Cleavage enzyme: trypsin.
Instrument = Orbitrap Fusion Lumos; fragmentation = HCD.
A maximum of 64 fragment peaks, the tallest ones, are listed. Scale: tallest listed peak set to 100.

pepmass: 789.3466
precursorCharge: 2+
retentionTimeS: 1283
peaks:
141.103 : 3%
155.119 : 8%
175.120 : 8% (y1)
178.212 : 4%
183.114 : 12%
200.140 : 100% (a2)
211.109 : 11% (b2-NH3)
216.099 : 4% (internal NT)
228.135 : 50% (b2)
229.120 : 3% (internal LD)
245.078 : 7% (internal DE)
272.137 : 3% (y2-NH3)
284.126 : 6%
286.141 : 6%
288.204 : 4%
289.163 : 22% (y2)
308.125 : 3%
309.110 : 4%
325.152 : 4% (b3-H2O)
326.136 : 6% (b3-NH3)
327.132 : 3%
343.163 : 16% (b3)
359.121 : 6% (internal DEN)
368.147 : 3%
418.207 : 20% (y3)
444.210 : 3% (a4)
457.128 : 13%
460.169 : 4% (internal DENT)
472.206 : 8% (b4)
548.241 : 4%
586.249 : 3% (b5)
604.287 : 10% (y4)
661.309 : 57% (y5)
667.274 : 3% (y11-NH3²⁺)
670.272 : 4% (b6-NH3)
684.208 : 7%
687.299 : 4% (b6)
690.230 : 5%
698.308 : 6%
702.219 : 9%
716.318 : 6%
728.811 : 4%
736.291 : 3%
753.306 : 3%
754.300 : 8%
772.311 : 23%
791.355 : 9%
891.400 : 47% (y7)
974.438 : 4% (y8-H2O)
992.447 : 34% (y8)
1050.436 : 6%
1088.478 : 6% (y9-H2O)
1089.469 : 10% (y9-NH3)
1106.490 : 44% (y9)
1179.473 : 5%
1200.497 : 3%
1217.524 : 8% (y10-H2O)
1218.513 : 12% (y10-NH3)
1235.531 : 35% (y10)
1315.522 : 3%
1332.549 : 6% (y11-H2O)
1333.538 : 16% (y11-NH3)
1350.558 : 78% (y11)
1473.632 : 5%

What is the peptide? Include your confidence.
NLDENTTEGWENR
Confidence: confident, 99%

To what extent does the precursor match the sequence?
The expected m/z is 789.3450, making the error +2.1 ppm.

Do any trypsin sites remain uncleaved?
No, none.